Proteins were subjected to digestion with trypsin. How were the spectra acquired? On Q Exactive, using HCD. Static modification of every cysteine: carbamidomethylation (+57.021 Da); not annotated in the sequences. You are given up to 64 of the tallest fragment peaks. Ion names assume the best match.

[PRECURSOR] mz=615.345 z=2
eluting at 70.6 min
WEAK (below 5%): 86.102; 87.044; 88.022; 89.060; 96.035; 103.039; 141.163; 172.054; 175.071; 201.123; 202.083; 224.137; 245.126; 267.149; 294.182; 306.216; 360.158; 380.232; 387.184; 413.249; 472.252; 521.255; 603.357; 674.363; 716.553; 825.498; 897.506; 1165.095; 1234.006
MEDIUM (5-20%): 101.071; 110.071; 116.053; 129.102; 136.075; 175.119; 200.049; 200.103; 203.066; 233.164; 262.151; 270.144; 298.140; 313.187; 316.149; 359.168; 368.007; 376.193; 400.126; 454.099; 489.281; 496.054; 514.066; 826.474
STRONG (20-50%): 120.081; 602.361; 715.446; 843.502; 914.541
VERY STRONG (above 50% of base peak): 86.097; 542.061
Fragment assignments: 175.119: y(1) +R, 262.151: y(2) +S, 376.193: y(3) +N, 489.281: y(4) +I, 602.361: y(5) +L, 715.446: y(6) +I, 843.502: y(7) +Q, 914.541: y(8) +A, 203.066: b(2) +DS, 316.149: b(3) +I, 387.184: b(4) +A, 245.126: y(2)-NH3, 359.168: y(3)-NH3, 472.252: y(4)-NH3, 825.498: y(7)-H2O, 826.474: y(7)-NH3, 413.249: y(7)-H2O++, 897.506: y(8)-NH3, 298.140: b(3)-H2O, 175.071: a(2), 200.103: int(AQ), 201.123: int(SI), 202.083: int(NS), 313.187: int(IAQ), 86.097: imm. L/I, 101.071: imm. Q
Proposed sequence: DSIAQILINSR
Confidence: very high, 99%
Modified residues: none; Molecular formula: C52H92N16O18; Theoretical neutral mass: 1228.6776 Da; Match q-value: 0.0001